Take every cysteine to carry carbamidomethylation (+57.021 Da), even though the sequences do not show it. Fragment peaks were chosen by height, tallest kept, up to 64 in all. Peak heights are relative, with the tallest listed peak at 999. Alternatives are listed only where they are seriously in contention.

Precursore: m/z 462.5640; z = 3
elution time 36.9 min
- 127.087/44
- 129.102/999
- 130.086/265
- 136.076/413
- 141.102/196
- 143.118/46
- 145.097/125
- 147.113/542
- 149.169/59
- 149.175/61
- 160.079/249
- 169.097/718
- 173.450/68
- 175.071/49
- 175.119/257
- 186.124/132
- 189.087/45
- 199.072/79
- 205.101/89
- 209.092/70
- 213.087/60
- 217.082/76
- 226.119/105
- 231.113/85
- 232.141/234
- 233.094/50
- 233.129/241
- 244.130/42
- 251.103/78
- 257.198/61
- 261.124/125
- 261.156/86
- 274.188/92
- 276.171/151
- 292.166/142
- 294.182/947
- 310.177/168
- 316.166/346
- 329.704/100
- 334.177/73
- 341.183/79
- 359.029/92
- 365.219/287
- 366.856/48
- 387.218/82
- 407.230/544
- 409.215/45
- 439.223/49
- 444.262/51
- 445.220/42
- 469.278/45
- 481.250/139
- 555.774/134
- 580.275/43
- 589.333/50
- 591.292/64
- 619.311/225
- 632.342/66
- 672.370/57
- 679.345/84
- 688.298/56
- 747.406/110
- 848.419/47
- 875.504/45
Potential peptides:
1) MTDYKKPDPYK [99%]
Formula: C63H96N14O19S; Monoisotopic mass: 1384.6697 Da; Mass error: +0.3 ppm; Matched intensity: 36%; Cleavages seen: 7 of 10; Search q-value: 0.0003; Taxon: Fusobacterium nucleatum; Stretches of unproven order: M1-T2, D3-Y4, P7-D8
Assignments:
- 127.087/44 ?
- 129.102/999 y1-H2O+
- 130.086/265 y1-NH3+
- 136.076/413 immonium Y
- 141.102/196 ?
- 143.118/46 ?
- 145.097/125 ?
- 147.113/542 y1+
- 149.169/59 ?
- 149.175/61 ?
- 160.079/249 ?
- 169.097/718 ?
- 173.450/68 ?
- 175.071/49 ?
- 175.119/257 ?
- 186.124/132 ?
- 189.087/45 ?
- 199.072/79 ?
- 205.101/89 a2+
- 209.092/70 ?
- 213.087/60 ?
- 217.082/76 ?
- 226.119/105 ?
- 231.113/85 ?
- 232.141/234 ?
- 233.094/50 b2+
- 233.129/241 ?
- 244.130/42 ?
- 251.103/78 ?
- 257.198/61 ?
- 261.124/125 ?
- 261.156/86 ?
- 274.188/92 ?
- 276.171/151 ?
- 292.166/142 y2-H2O+
- 294.182/947 ?
- 310.177/168 y2+
- 316.166/346 ?
- 329.704/100 ?
- 334.177/73 ?
- 341.183/79 KPD internal
- 359.029/92 ?
- 365.219/287 ?
- 366.856/48 ?
- 387.218/82 ?
- 407.230/544 y3+
- 409.215/45 ?
- 439.223/49 ?
- 444.262/51 ?
- 445.220/42 ?
- 469.278/45 KKPD internal
- 481.250/139 ?
- 555.774/134 ?
- 580.275/43 ?
- 589.333/50 ?
- 591.292/64 ?
- 619.311/225 y5+
- 632.342/66 ?
- 672.370/57 ?
- 679.345/84 ?
- 688.298/56 ?
- 747.406/110 y6+
- 848.419/47 ?
- 875.504/45 y7+

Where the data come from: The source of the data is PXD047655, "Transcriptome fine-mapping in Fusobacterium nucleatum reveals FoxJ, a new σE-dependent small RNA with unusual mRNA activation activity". organism=Fusobacterium nucleatum subsp. nucleatum ATCC 23726. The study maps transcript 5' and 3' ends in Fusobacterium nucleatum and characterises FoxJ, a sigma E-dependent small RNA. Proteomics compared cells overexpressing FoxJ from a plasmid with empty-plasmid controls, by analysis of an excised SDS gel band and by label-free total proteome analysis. Experimental condition: strain: ATCC 23726; material: cells; genome: NZ_CP028109.1. The protein sample was treated with trypsin for digestion. Spectra were acquired by HCD fragmentation; the instrument was Orbitrap Fusion.